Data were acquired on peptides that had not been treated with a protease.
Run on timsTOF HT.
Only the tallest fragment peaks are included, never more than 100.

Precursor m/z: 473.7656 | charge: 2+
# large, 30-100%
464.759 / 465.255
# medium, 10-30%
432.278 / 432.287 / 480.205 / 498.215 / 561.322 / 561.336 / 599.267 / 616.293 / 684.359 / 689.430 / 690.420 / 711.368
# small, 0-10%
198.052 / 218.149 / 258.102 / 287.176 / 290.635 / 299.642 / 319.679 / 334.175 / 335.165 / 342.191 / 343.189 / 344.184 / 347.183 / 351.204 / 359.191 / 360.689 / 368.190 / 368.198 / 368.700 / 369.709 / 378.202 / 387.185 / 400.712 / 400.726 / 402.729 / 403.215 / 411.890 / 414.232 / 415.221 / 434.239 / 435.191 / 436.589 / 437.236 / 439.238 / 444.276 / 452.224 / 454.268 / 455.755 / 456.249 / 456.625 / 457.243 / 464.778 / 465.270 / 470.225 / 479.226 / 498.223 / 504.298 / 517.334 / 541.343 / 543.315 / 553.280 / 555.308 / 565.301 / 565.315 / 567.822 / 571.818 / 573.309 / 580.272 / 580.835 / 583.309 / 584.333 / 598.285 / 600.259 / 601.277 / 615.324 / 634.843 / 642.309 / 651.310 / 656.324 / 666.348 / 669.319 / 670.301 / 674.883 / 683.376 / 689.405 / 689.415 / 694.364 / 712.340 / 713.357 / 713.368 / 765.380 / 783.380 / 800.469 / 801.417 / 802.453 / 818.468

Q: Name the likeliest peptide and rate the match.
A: QEKETIAK (prob. 99%)

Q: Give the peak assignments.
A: [(218.149, "y(2)"), (299.642, "b(5)-H2O++"), (359.191, "internal-KET"), (368.190, "b(3)-H2O"), (387.185, "internal-EKE"), (400.712, "b(7)++"), (400.726, "y(7)-H2O++"), (415.221, "internal-ETIA"), (432.278, "y(4)"), (464.759, "precursor-H2O++"), (465.255, "precursor-NH3++"), (498.223, "b(4)-NH3"), (543.315, "y(5)-H2O"), (561.322, "y(5)"), (598.285, "b(5)-H2O"), (599.267, "b(5)-NH3"), (616.293, "b(5)"), (689.415, "y(6)"), (711.368, "b(6)-H2O"), (712.340, "b(6)-NH3"), (783.380, "b(7)-NH3"), (818.468, "y(7)")]

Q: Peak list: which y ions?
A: y2, y4, y5, y6 and y7.

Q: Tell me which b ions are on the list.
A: b5 and b7.

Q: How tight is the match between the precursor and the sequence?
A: The computed m/z is 473.7638; the error is therefore +3.7 ppm.